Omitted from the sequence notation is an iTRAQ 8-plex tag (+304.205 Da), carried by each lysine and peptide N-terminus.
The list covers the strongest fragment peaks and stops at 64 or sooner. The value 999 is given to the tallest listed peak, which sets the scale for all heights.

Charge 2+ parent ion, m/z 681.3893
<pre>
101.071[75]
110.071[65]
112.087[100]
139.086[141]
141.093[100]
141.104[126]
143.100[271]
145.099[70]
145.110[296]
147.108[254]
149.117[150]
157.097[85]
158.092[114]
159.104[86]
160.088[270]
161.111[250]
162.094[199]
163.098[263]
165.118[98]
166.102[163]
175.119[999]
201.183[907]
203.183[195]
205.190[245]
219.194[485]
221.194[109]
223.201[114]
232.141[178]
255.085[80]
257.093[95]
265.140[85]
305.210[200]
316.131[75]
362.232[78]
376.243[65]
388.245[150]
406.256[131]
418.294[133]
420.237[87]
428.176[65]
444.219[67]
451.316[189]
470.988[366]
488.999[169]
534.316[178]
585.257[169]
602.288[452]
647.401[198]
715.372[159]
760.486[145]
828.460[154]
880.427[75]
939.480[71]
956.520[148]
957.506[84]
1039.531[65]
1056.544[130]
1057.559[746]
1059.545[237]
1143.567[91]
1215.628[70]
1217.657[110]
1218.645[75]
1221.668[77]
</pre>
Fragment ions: imm. Q 101.071; imm. R-NH3 112.087; y1-NH3 158.092; y1 175.119; intact tag 305.210; b1 406.256; internal PSQD 428.176; b2 534.316; y5-NH3 585.257; y5 602.288; b3 647.401; y6 715.372; b4 760.486; y7 828.460; y8-NH3 939.480; y8 956.520
Best hit: TQLLPSQDR (0.99)
Precursor error: +1.7 ppm | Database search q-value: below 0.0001 | Source protein: Proteasome inhibitor PI31 subunit (A0A3Q1FCR5) | Position in protein: 136-144 | Protein's organism: Acanthochromis polyacanthus | Order taken from the database: P5-D8

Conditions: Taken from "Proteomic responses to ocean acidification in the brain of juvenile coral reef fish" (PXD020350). The sample material stems from Acanthochromis polyacanthus. Sample conditions: material: whole brain; time: juvenile, 5 weeks old; extract: protein, tryptic peptides, SCX fractionated; mixed channels: control and elevated CO2 (short-term, long-term, inter-generational) for sensitive and tolerant parental phenotypes. Proteins were digested with trypsin. Acquisition instrument: Q Exactive HF.